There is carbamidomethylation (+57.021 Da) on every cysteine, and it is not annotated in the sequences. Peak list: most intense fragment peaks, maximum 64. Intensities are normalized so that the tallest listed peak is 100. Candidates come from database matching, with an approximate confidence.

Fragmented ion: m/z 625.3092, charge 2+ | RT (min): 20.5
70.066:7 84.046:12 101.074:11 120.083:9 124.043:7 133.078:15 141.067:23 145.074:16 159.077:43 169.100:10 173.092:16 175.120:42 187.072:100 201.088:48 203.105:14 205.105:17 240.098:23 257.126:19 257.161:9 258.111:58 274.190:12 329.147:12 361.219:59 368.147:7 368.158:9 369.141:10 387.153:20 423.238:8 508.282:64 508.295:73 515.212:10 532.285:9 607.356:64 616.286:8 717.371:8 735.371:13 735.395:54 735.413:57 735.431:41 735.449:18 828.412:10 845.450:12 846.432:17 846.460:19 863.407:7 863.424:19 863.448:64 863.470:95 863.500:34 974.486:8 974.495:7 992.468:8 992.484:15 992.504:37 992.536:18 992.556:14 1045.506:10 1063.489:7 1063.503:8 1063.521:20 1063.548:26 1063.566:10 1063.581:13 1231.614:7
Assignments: 175.120 [y1 +R] | 274.190 [y2 +V] | 361.219 [y3 +S] | 508.282 [y4 +F] | 607.356 [y5 +V] | 735.413 [y6 +Q] | 863.470 [y7 +Q] | 992.504 [y8 +E] | 1063.548 [y9 +A] | 532.285 [y9++] | 187.072 [b2 +GE] | 258.111 [b3 +A] | 387.153 [b4 +E] | 515.212 [b5 +Q] | 257.161 [y2-NH3] | 845.450 [y7-H2O] | 846.460 [y7-NH3] | 423.238 [y7-H2O++] | 974.495 [y8-H2O] | 240.098 [b3-H2O] | 369.141 [b4-H2O] | 159.077 [a2] | 173.092 [int EA-CO] | 201.088 [int EA] | 257.126 [int QQ] | 329.147 [int AEQ] | 84.046 [imm. E-H2O] | 120.083 [imm. F]
Match: GEAEQQVFSVR (almost certain, 99%)
Calculated mass: 1248.6099 Da; Bond coverage: 9 of 10; Stretches of unproven order: G1-E2

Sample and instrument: The analysed material came from Streptomyces globisporus. The sample: material: mycelium; setting: rhizosphere isolate of wild medicinal plants; medium: ISP-4 broth; time: 3 days growth; extract: intracellular proteins, tryptic digest. Protein digestion was performed with trypsin. Spectra were acquired on TripleTOF 5600.